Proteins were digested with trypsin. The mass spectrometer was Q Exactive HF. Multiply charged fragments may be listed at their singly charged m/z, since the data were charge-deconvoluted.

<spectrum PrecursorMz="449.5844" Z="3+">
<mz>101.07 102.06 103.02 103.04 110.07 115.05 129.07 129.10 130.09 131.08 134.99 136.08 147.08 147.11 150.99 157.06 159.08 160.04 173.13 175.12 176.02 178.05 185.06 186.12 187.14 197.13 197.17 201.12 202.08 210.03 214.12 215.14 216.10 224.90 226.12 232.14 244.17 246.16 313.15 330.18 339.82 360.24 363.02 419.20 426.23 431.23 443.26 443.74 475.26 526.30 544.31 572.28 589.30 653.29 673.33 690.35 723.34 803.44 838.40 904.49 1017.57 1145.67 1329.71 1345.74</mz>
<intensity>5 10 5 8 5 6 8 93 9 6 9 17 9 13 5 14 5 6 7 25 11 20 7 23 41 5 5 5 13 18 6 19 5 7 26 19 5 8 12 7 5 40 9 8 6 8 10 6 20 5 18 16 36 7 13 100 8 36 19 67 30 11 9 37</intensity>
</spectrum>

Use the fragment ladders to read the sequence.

The precursor at m/z 449.5844, charge 3+, has a neutral mass of 1345.731 Da.

y ions: C-terminus first, starting mass water plus a proton (19.018):
y1 175.12: +156.10 = R
y2 232.14: +57.02 = G
y3 360.24: +128.10 = K
y4 475.26: +115.02 = D
y5 589.30: +114.04 = N
y6 690.35: +101.05 = T
y7 803.44: +113.09 = L/I
y8 904.49: +101.05 = T
y9 1017.57: +113.08 = L/I
y10 1145.67: +128.10 = K
Last y -> MH+ (whole peptide): 201.07 = tentatively N + S, order unknown

Series: b; read from: N-terminus; start: a proton (1.007):
b2 202.08: +201.07 = tentatively N + S, order unknown
b3 330.18: +128.10 = K
b4 443.26: +113.08 = L/I
b5 544.31: +101.05 = T

What the steps support is {201.07}KLTLTNDKGR; they leave the rest open. Read L as L or I.

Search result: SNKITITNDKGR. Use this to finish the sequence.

SN accounts for the 201.07 gap (calc. 201.075).
Total: 1345.731 Da calculated, 1345.731 Da from the precursor.

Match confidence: 0.99
Peak identities: 690.35 -> y6 | 904.49 -> y8 | 187.14 -> int(IT-CO) | 360.24 -> y3 | 589.30 -> y5 | 803.44 -> y7 | 1017.57 -> y9 | 175.12 -> y1 | 186.12 -> int(KG) | 475.26 -> y4 | 232.14 -> y2 | 215.14 -> int(IT) | 544.31 -> b5 | 572.28 -> y5-NH3 | 673.33 -> y6-NH3 | 202.08 -> b2 | 313.15 -> b3-NH3 | 1145.67 -> y10 | 443.26 -> b4 | 185.06 -> b2-NH3 | 330.18 -> b3 | 426.23 -> b4-NH3 | 443.74 -> y8-H2O++ | 526.30 -> b5-H2O | 197.13 -> int(IT-H2O) | 216.10 -> int(TN)